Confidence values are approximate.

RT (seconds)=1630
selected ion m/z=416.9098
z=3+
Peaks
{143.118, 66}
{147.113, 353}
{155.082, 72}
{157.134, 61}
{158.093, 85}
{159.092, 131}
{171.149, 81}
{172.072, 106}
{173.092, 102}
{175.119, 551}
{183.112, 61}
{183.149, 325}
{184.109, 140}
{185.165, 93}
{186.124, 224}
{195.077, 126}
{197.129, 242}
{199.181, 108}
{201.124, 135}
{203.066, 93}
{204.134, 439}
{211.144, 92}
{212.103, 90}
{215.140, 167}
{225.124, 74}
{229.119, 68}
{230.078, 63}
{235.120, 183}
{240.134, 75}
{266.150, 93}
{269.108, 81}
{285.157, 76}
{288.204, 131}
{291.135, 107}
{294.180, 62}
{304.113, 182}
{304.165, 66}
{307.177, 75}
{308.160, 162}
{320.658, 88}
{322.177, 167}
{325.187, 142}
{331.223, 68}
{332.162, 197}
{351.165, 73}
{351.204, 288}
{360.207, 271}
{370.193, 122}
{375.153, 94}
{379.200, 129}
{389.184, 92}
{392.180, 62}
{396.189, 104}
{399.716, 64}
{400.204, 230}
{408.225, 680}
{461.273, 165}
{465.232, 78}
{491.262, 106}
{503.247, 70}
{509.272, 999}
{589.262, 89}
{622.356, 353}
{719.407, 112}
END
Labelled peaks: y1 +K (147.113); y4 +EGK (461.273); b2 +VP (197.129); b4 +HM (465.232)
Sequences that fit: {"VPHMPLIEGKK": "strong, 90%"}
Mods: none
Theoretical neutral mass: 1247.7060 Da
Precursor mass error: +1.2 ppm
Share of listed intensity explained: 8%
Cleavages seen: 4 of 10
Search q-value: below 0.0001
From protein: Protein 4.1 (EPB41L2, A0A3Q1LWK1)
Location: 590-600
Taxon: Bos taurus
Residues the ladder does not order: V1-P2, H3-M4, P5-I7, E8-K10
Probably co-isolated: NPITGFGK (2+), giving y2 (204.134); b2 (212.103); b3 (325.187); y3 (351.204); y4 (408.225); y5 (509.272); y6 (622.356); y7 (719.407)

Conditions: Sample: Bos taurus. Sample details: material: anterior pituitary; time: 21 weeks of age. Proteins were cut into peptides with trypsin. Measured on Q Exactive HF (HCD).